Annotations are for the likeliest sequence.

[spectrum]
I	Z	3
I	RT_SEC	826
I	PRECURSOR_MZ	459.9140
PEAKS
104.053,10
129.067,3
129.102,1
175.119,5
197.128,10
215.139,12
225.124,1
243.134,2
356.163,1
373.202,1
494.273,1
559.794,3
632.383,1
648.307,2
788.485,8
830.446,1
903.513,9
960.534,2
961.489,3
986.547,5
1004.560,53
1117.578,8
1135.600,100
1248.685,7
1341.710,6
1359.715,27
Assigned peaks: y1 = 175.119; y6 = 632.383; y7 = 788.485; y8 = 903.513; y9 = 1004.560; y10 = 1135.600; y11 = 1248.685; b2 = 243.134; y9-H2O = 986.547; y9-NH3(2+) = 494.273; y10-NH3(2+) = 559.794; b2-H2O = 225.124; b3-H2O = 356.163; a2 = 215.139; imm(M) = 104.053
First choice: EIMTDRGSGKKR
Estimated confidence: 0.99
Modified residues: none; Calculated monoisotopic mass: 1376.7194 Da; Matched intensity: 77%

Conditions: This one is from Homo sapiens. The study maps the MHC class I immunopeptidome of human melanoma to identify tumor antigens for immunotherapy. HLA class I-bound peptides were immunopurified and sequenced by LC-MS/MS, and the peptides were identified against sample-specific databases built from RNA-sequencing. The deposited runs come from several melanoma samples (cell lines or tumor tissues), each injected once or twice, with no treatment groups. Recorded for this sample: extract: MHC class I immunoprecipitated peptides. The peptides under study were measured in the absence of a protease digestion step. Instrument = orbitrap.